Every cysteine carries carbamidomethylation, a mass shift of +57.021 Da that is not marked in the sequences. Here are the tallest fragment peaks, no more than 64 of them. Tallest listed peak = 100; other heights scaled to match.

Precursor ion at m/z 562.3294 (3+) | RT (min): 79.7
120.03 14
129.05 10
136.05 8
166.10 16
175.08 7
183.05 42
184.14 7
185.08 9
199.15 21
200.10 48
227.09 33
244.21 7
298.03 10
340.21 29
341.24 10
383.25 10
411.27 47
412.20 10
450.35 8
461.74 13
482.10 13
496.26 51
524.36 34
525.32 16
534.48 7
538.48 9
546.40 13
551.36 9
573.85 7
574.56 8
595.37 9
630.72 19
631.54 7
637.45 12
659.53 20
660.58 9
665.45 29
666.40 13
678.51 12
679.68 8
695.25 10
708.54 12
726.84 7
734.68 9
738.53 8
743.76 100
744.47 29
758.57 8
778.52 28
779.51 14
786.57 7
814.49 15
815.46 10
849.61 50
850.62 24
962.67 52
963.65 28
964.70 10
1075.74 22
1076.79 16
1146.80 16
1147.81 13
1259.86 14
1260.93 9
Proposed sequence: AQPELAILAINTFRK [almost certain]
Error: -0.5 ppm
Intensity explained: 58%
Cleavages seen: 11 of 14
From protein: AP complex subunit beta (TGME49_240870, S8GQ34)
Location: 79-93
Species: Toxoplasma gondii
Measured neutral mass: 1683.966 Da
Labelled peaks:
120.03 14 Imm-F
129.05 10 none
136.05 8 none
166.10 16 none
175.08 7 none
183.05 42 b_2-NH3+
184.14 7 none
185.08 9 none
199.15 21 none
200.10 48 b_2+
227.09 33 none
244.21 7 none
298.03 10 none
340.21 29 none
341.24 10 none
383.25 10 y_10+++
411.27 47 none
412.20 10 none
450.35 8 y_3+
461.74 13 none
482.10 13 y_8++
496.26 51 y_13+++
524.36 34 none
525.32 16 none
534.48 7 y_4-NH3+
538.48 9 y_9++
546.40 13 none
551.36 9 y_4+
573.85 7 y_10++
574.56 8 none
595.37 9 none
630.72 19 y_11++
631.54 7 none
637.45 12 none
659.53 20 none
660.58 9 none
665.45 29 y_5+
666.40 13 y_5+ isotope
678.51 12 none
679.68 8 none
695.25 10 y_12++
708.54 12 none
726.84 7 none
734.68 9 y_13-H2O++
738.53 8 none
743.76 100 y_13++
744.47 29 none
758.57 8 none
778.52 28 y_6+
779.51 14 y_6+ isotope
786.57 7 none
814.49 15 none
815.46 10 none
849.61 50 y_7+
850.62 24 y_7+ isotope
962.67 52 y_8+
963.65 28 y_8+ isotope
964.70 10 none
1075.74 22 y_9+
1076.79 16 y_9+ isotope
1146.80 16 y_10+
1147.81 13 y_10+ isotope
1259.86 14 y_11+
1260.93 9 y_11+ isotope

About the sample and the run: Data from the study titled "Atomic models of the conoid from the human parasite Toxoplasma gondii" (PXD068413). The sample under study is from Toxoplasma gondii. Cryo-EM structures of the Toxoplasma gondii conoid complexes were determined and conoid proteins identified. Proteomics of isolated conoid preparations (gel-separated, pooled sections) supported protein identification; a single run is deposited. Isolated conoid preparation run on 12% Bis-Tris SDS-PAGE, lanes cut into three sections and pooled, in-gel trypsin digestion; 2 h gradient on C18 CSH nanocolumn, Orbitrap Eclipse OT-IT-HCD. Cleavage enzyme: trypsin. Note that the instrument was Orbitrap Eclipse. Fragment masses are of low resolution, good to about 0.5 m/z.